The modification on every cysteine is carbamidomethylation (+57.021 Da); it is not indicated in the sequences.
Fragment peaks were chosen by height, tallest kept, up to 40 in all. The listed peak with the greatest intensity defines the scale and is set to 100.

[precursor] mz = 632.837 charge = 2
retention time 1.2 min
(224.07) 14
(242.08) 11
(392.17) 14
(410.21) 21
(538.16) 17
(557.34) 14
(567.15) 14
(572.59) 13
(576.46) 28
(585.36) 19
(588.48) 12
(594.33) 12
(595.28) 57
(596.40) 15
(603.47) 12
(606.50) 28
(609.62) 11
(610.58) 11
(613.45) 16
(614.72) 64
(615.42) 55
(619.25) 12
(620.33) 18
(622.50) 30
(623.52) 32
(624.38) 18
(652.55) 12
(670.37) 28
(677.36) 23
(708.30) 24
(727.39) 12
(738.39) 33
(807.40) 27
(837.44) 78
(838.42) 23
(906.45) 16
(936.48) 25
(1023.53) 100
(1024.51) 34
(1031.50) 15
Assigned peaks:
738.39: y6
837.44: y7 +V
936.48: y8 +V
1023.53: y9 +S
576.46: y10²⁺ +Q
242.08: b2 +(+42.01)-AQ
1031.50: b9
224.07: b2-H2O
410.21: b4-H2O
838.42: y7 13C
1024.51: y9 13C
Proposed sequence: (+42.01)-AQSVVDYLISK
Match probability: 0.80
Neutral mass: 1263.659 Da

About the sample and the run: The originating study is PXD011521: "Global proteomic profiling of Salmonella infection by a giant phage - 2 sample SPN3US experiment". Protein digestion was performed with trypsin. Which instrument? LTQ Orbitrap Velos. MS2 resolution: low (0.5 m/z tolerance).